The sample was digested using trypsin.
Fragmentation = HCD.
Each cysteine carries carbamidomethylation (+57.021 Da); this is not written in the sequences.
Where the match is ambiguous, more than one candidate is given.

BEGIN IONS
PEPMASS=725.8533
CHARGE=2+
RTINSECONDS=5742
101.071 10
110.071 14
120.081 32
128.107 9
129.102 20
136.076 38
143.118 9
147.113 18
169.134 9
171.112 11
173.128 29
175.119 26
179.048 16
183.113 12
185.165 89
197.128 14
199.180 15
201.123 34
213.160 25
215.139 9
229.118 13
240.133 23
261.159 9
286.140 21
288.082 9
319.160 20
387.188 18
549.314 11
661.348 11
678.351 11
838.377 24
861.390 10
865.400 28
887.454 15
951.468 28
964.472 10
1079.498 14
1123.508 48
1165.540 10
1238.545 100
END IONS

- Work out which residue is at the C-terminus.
  Arginine, symbol R.

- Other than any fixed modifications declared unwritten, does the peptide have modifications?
  Nope.

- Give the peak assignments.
  y1 at 175.119 | y4 at 549.314 | y5 at 678.351 | y6 at 838.377 | y7 at 951.468 | y9 at 1123.508 | y10 at 1238.545 | b2 at 213.160 | a2 at 185.165 | ID-CO internal at 201.123 | ID internal at 229.118 | FL internal at 261.159 | IDG internal at 286.140 | DGD internal at 288.082 | immonium F at 120.081

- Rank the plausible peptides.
  VIDGDLCENFLR - high, 99%